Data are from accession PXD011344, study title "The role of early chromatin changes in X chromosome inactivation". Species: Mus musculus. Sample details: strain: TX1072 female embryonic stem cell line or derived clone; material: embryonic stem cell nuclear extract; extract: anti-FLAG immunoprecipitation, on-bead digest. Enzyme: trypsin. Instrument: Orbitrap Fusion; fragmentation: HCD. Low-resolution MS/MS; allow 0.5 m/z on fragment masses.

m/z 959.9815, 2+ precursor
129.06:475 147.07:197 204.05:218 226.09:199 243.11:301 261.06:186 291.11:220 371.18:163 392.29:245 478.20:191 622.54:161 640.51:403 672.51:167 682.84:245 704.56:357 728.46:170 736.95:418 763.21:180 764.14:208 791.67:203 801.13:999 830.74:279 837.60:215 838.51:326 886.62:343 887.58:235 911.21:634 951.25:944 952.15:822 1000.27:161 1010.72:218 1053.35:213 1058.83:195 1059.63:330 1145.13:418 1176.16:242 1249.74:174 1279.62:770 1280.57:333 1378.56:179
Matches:
1. NKQGLETDNKELACEVK	99%
PTMs: none
Formula: C79H135N23O30S
Precursor mass error: +1.0 ppm
Species: Mus musculus
Assignments: 129.06 [y1-H2O+] | 147.07 [y1+] | 226.09 [b2-NH3+] | 243.11 [b2+] | 371.18 [b3+] | 478.20 [y4+] | 791.67 [y7+] | 837.60 [b15++] | 886.62 [b8+] | 887.58 [b8+ iso1] | 951.25 [p-H2O++] | 1000.27 [b9+] | 1249.74 [y11+] | 1378.56 [y12+]